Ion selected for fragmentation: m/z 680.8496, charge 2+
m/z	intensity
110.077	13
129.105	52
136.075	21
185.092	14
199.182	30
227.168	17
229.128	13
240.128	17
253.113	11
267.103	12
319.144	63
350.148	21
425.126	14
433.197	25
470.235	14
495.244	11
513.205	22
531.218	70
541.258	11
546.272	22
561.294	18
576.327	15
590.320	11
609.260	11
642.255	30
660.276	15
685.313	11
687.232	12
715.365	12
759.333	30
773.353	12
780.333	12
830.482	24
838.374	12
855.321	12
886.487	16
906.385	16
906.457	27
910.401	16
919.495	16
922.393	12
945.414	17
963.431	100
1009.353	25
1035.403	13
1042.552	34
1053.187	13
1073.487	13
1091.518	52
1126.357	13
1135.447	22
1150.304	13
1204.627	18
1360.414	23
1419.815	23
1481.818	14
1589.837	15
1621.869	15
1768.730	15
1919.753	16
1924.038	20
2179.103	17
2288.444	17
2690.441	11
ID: GVIKGFVEPDHY - 0.99
Modified residues: none
Error: +1.7 ppm
Explained intensity: 41%
Backbone bonds with an ion: 7 of 11
Source protein: Transferrin receptor protein 1 (TFRC, P02786)
Neutral mass: 1359.685 Da
Identified fragments:
110.077	13	?
129.105	52	?
136.075	21	immonium Y
185.092	14	?
199.182	30	?
227.168	17	?
229.128	13	?
240.128	17	?
253.113	11	?
267.103	12	?
319.144	63	y2+
350.148	21	internal PDH
425.126	14	?
433.197	25	?
470.235	14	?
495.244	11	?
513.205	22	y4-H2O+
531.218	70	y4+
541.258	11	?
546.272	22	y9++
561.294	18	?
576.327	15	?
590.320	11	b11++
609.260	11	?
642.255	30	y5-H2O+
660.276	15	?
685.313	11	?
687.232	12	?
715.365	12	?
759.333	30	y6+
773.353	12	?
780.333	12	?
830.482	24	b8+
838.374	12	?
855.321	12	?
886.487	16	?
906.385	16	y7+
906.457	27	?
910.401	16	?
919.495	16	?
922.393	12	?
945.414	17	y8-H2O+
963.431	100	y8+
1009.353	25	?
1035.403	13	?
1042.552	34	b10+
1053.187	13	?
1073.487	13	y9-H2O+
1091.518	52	y9+
1126.357	13	?
1135.447	22	?
1150.304	13	?
1204.627	18	?
1360.414	23	?
1419.815	23	?
1481.818	14	?
1589.837	15	?
1621.869	15	?
1768.730	15	?
1919.753	16	?
1924.038	20	?
2179.103	17	?
2288.444	17	?
2690.441	11	?

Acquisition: Species sampled: Homo sapiens. The workflow contained no protease digestion step. What were the spectra measured on? TripleTOF 5600.